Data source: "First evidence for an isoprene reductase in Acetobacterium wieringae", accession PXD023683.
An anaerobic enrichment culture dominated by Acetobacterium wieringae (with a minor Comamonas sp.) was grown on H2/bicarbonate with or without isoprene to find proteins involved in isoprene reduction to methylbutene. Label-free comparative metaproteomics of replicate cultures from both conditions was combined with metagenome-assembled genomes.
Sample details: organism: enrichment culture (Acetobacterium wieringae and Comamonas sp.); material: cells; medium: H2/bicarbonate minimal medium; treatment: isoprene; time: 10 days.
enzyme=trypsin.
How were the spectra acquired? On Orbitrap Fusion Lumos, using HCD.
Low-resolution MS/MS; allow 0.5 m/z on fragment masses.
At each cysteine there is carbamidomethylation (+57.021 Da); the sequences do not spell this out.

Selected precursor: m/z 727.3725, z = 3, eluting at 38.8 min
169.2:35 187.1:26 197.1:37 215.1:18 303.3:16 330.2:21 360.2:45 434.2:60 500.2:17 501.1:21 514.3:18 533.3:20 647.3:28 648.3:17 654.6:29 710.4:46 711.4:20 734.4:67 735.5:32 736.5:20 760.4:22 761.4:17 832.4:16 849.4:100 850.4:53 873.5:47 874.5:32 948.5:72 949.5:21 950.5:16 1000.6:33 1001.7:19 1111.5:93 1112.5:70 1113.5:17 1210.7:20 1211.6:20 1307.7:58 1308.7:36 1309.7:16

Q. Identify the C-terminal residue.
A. Arginine (R)

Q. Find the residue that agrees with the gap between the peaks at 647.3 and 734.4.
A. The step is 87.1; serine (S) has residue mass 87.0 and matches it.

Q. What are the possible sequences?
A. {"IAITDPVYPVYVDSNVMAGR": "99%"}

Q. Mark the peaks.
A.
215.1 → y2-NH3
303.3 → y3
434.2 → y4
514.3 → b5
533.3 → y5
647.3 → y6
654.6 → y12^2
710.4 → b7
711.4 → b7 13C
734.4 → y7
735.5 → y7 13C
832.4 → y8-NH3
849.4 → y8
850.4 → y8 13C
873.5 → b8
874.5 → b8 13C
948.5 → y9
949.5 → y9 13C
1111.5 → y10
1112.5 → y10 13C
1210.7 → y11
1307.7 → y12
1308.7 → y12 13C

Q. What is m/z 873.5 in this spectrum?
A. That peak, m/z 873.5, is b8: the first 8 residues (IAITDPVY), charge 1+.

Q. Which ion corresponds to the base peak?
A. The identity of the m/z 849.4 peak is y8: the last 8 residues (DSNVMAGR), charge 1+.